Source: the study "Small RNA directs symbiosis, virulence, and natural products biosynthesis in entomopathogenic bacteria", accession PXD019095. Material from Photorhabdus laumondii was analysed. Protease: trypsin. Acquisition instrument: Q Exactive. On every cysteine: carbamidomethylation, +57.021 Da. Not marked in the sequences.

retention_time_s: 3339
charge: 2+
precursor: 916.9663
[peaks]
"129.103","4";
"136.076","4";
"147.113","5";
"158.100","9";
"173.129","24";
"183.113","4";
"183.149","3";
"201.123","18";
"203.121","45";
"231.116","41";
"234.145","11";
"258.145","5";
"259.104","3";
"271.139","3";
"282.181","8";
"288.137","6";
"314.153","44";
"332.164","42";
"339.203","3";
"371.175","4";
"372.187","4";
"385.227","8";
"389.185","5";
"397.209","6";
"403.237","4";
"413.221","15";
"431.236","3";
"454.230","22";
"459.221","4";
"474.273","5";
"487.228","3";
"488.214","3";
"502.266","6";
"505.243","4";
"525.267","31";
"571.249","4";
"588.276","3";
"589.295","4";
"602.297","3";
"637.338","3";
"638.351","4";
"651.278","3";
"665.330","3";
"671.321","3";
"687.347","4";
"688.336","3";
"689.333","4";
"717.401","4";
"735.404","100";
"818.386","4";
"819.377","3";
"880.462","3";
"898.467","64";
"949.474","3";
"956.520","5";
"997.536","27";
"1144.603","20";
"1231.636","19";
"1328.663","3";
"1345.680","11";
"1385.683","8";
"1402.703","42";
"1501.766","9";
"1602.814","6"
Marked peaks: {"y1-H2O": 129.103, "Y immonium": 136.076, "y1": 147.113, "internal VT-CO": 173.129, "internal VT-H2O": 183.113, "internal VT": 201.123, "a2": 203.121, "b2": 231.116, "y2": 234.145, "internal TVG": 258.145, "internal GNS": 259.104, "internal VGN": 271.139, "internal PIA": 282.181, "b3-H2O": 314.153, "b3": 332.164, "internal PIAG": 339.203, "internal TVGN": 372.187, "y3": 397.209, "a4": 403.237, "b4-H2O": 413.221, "b4": 431.236, "y4": 454.230, "internal PIAGY": 502.266, "y5": 525.267, "internal PIAGYS": 589.295, "b6": 602.297, "y6": 638.351, "b7-H2O": 671.321, "b7": 689.333, "y7": 735.404, "b8-H2O": 818.386, "b8-NH3": 819.377, "y8-H2O": 880.462, "y8": 898.467, "y9": 997.536, "y10": 1144.603, "y11": 1231.636, "y12-NH3": 1328.663, "y12": 1345.680, "y13-NH3": 1385.683, "y13": 1402.703, "y14": 1501.766, "y15": 1602.814}
Peptide matches:
- MVTVGNSFVYPIAGYSK: 99%
Formula: C85H129N19O24S
Backbone bonds with an ion: 15 of 16
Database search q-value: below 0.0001
Organism: Photorhabdus laumondii
Residues whose order the peaks leave open: M1-V2